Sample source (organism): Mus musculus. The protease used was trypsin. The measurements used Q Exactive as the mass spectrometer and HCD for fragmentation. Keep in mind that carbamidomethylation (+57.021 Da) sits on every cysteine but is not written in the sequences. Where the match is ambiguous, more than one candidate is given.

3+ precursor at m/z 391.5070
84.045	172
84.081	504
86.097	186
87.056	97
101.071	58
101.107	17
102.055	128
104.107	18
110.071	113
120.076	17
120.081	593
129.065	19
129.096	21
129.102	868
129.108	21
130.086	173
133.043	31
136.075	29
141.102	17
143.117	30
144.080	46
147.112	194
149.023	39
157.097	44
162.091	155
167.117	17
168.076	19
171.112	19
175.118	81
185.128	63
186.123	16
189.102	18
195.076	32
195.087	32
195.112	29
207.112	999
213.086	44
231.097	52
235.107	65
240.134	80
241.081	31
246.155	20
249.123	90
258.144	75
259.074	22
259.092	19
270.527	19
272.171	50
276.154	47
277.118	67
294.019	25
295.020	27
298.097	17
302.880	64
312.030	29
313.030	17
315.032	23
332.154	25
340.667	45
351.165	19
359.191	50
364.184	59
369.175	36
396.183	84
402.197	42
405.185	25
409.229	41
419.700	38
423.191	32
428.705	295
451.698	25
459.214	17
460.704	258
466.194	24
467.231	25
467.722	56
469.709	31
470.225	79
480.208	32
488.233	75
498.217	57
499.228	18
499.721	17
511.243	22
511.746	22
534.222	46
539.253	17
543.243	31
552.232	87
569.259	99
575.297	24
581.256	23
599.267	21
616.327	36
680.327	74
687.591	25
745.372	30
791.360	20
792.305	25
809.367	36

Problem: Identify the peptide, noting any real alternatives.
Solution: SFEEKEM(+15.99)EK 99%

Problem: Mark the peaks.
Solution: imm E-H2O at 84.045, imm K-NH3 at 84.081, imm K at 101.107, imm E at 102.055, imm F at 120.081, y1-H2O at 129.102, y1-NH3 at 130.086, y1 at 147.112, a2 at 207.112, b2 at 235.107, y2-H2O at 258.144, y2 at 276.154, y5-NH3++ at 332.154, y5++ at 340.667, y3-CH4SO at 359.191, y6-H2O++ at 396.183, y6++ at 405.185, y3 at 423.191, y7-H2O++ at 460.704, y7++ at 469.709, y4-CH4SO at 488.233, y8-CH4SO++ at 511.243, y8-CH4SO++ iso1 at 511.746, y4-H2O at 534.222, y8++ at 543.243, y4 at 552.232, y5-CH4SO at 616.327, y5 at 680.327, y6-CH4SO at 745.372, y6-H2O at 791.360, y6 at 809.367

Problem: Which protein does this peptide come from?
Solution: Ryanodine receptor 1 (Ryr1, E9PZQ0), residues 3755 to 3763; the same sequence is also encoded elsewhere (other genes: 1).